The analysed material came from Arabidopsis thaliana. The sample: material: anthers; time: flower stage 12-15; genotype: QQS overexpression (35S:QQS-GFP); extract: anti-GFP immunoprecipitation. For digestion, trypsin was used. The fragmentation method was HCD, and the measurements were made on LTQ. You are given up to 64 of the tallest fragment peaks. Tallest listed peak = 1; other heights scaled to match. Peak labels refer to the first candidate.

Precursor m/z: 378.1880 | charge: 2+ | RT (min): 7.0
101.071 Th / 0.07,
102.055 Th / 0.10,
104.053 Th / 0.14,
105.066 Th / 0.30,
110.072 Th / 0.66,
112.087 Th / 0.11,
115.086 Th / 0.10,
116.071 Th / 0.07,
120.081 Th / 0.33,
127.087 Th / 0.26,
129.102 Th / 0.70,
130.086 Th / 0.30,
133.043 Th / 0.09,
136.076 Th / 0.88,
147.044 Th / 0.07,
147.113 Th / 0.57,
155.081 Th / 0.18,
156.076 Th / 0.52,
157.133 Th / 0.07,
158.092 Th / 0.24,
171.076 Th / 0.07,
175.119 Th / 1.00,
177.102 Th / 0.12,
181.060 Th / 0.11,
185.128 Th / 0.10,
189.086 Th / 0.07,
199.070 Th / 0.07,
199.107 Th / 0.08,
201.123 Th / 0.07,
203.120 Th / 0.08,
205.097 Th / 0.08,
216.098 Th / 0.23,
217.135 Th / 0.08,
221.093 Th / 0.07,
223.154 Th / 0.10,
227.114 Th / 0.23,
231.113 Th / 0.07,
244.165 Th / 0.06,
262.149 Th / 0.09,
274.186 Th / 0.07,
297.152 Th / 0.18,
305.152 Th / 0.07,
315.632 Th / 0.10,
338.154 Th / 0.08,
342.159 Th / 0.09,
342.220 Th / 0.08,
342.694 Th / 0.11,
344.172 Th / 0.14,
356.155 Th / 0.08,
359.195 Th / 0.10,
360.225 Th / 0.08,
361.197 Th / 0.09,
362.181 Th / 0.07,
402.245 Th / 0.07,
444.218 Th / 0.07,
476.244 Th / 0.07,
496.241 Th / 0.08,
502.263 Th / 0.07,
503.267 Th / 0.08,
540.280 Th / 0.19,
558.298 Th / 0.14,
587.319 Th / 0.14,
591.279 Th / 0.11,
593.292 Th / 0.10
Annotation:
156.076	y1 +H
227.114	y2 +A
356.155	y3 +E
540.280	y5 +AL
216.098	b2 +SQ
199.070	b2-17
101.071	Imm-Q
102.055	Imm-E
110.072	Imm-H
Call: SQALEAH
Probability: 0.85
Close rivals: none in contention
Elemental formula: C31H50N10O12
Calculated mass: 754.3610 Da
Precursor mass error: +0.6 ppm
Explained intensity: 20%
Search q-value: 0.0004
Cleavage: one end was not made by the enzyme